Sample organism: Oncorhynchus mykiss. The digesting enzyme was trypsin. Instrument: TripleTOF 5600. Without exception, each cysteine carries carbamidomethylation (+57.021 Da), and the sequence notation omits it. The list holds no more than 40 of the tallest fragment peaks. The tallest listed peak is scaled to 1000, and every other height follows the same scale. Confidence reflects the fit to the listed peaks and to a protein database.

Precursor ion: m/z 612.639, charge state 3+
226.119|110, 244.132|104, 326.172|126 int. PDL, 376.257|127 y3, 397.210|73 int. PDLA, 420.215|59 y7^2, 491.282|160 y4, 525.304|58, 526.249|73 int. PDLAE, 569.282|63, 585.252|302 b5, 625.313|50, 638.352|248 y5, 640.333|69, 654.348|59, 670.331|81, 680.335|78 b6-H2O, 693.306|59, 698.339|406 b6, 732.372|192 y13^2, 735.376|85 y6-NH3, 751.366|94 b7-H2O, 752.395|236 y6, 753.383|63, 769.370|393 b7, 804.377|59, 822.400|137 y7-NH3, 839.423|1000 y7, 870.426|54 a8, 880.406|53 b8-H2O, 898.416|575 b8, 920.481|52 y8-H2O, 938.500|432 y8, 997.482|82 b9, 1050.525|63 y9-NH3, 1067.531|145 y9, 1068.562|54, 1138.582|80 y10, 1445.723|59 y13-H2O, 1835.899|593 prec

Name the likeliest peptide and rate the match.
[Acetyl]-SDKPDLAEVSNFDKTK, probability 99%

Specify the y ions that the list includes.
y3, y4, y5, y6, y7, y8, y9, y10 and y13.